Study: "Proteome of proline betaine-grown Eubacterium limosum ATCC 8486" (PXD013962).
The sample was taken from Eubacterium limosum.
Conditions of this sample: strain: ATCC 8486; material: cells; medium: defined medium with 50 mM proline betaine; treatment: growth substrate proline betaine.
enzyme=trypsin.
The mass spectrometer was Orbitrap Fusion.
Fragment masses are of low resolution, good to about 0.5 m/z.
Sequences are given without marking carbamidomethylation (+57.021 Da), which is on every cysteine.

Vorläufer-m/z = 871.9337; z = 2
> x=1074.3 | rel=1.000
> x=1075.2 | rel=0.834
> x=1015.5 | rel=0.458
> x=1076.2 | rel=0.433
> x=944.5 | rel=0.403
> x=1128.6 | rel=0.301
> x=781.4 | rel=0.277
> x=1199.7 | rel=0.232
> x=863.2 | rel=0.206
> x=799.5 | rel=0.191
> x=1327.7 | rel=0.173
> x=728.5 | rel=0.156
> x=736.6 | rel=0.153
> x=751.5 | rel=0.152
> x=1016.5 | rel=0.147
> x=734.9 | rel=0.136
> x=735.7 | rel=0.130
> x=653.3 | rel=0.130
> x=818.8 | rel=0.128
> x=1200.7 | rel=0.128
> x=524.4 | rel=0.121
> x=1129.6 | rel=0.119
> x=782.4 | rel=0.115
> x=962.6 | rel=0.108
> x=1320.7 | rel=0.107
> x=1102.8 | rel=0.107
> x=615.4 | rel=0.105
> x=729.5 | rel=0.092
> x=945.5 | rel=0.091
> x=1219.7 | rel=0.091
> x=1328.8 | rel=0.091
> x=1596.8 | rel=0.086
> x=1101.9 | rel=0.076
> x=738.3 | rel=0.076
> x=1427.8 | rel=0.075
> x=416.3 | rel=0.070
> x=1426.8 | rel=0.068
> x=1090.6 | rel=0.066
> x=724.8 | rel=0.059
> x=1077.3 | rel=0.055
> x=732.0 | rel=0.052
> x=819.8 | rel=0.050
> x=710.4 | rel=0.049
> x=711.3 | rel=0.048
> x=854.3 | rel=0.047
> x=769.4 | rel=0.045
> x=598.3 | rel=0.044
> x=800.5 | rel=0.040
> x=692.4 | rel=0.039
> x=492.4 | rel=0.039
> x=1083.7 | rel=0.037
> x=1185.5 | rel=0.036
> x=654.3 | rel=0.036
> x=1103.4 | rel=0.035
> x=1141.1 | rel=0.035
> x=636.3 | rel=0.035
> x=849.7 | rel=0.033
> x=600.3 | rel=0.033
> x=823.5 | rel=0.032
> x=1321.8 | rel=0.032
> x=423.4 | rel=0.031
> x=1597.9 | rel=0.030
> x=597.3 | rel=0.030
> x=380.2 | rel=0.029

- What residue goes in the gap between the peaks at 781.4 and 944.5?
  Gap: 163.1 | Match: tyrosine (Y) | Residue mass: 163.1

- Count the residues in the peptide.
  15 residues in total.

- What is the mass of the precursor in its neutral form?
  Evaluating 2 × (m/z − 1.00728) gives 1741.853 Da.

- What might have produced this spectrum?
  1. TSQVQALAYQETFEK	0.99

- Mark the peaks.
  y8	1015.5
y7	944.5
y9	1128.6
y6	781.4
y10	1199.7
precursor-H2O^2+	863.2
b8	799.5
y11	1327.7
b7	728.5
y8 isotope	1016.5
y5	653.3
y10 isotope	1200.7
y4	524.4
y9 isotope	1129.6
y6 isotope	782.4
b9	962.6
b12	1320.7
b6	615.4
b7 isotope	729.5
y7 isotope	945.5
b11	1219.7
y11 isotope	1328.8
b14	1596.8
y12 isotope	1427.8
b4	416.3
y12	1426.8
b10	1090.6
b7-H2O	710.4
b6-NH3	598.3
b8 isotope	800.5
y5 isotope	654.3
y5-NH3	636.3
y10^2+	600.3
b12 isotope	1321.8
y3	423.4
b14 isotope	1597.9
b6-H2O	597.3

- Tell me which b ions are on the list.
  b4, b6, b7, b8, b9, b10, b11, b12 and b14.

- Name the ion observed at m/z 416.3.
  It is b4 at m/z 416.3: the first 4 residues (TSQV), charge 1+.